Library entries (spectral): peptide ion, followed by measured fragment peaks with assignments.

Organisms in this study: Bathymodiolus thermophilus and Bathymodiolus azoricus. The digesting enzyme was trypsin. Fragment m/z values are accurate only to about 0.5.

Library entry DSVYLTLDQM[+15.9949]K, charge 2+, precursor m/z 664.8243
284.1, 30
302.2, 18 = b3
406.7, 13
422.4, 17 = y3
448.0, 23
472.3, 21
505.5, 13
514.5, 24 = y8(2+)
532.3, 18
537.3, 62 = y4
538.3, 13 = y4+i
541.4, 100
542.7, 17
564.4, 25
572.9, 18
578.3, 24 = b5
582.9, 14
597.2, 13
600.5, 15
601.5, 26
606.4, 25
607.1, 12
624.2, 20
628.1, 16
632.8, 15
643.1, 17
646.7, 52
647.4, 16
650.5, 31 = y5
651.4, 19
652.4, 40
653.5, 44
655.3, 64
656.2, 64 = precursor-H2O(2+)
682.5, 14
719.8, 12
750.5, 16
751.4, 66 = y6
752.4, 21 = y6+i
758.4, 14
774.5, 58 = b7-H2O
792.5, 14 = b7
795.5, 22
804.2, 25
822.3, 51
824.5, 13
857.2, 12
858.6, 14
864.5, 62 = y7
865.5, 32 = y7+i
867.3, 13
885.6, 19
886.7, 22
889.6, 14 = b8-H2O
907.5, 14 = b8
910.3, 20
912.5, 44
913.6, 24
924.5, 13
937.6, 12
939.2, 12
1027.4, 30
1081.5, 19
1082.6, 22
ID confidence: 99%